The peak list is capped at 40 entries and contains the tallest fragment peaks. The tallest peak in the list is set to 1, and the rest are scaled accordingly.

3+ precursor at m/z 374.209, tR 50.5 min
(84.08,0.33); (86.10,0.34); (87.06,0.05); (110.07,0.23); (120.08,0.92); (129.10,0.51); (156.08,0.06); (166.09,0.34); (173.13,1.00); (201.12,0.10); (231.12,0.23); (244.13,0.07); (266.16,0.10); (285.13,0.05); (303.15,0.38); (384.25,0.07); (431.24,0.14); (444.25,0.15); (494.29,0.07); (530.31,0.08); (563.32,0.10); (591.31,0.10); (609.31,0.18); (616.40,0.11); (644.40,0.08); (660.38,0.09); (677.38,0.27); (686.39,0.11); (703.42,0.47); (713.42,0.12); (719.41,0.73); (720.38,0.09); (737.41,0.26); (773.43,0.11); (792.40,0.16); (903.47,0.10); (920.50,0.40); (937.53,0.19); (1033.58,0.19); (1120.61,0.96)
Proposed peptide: SLKDFVKHF
Chance of being right: 0.99
Monoisotopic mass: 1119.6077 Da
Intensity explained: 67%
Bonds covered: 8 of 8
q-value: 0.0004
Species: Homo sapiens
Observed mass: 1119.605 Da
Order taken from the database: none
Assignments: 84.08 [K-NH3 immonium]; 86.10 [L/I immonium]; 110.07 [H immonium]; 120.08 [F immonium]; 166.09 [y1]; 173.13 [a2]; 201.12 [b2]; 244.13 [int(KD)]; 266.16 [int(KH)]; 285.13 [y2-H2O]; 303.15 [y2]; 431.24 [y3]; 444.25 [b4]; 530.31 [y4]; 563.32 [a5]; 591.31 [b5]; 677.38 [y5]; 792.40 [y6]; 903.47 [y7-NH3]; 920.50 [y7]; 937.53 [b8-H2O]; 1033.58 [y8]; 1120.61 [parent]

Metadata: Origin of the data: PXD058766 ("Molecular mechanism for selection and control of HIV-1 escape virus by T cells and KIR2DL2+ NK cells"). The study's record names Homo sapiens and Human immunodeficiency virus 1. Recorded for this sample: strain: CD4.221-C*12:02; material: B lymphoblastoid cells; treatment: HIV-1 NL4-3 PolV472A infection; genotype: virus Pol V472A mutant; time: 3 days post infection; extract: HLA class I peptides (W6/32 immunoprecipitation); fraction: even fraction pool. Protease treatment was omitted before the peptides were measured. Run on Q Exactive HF.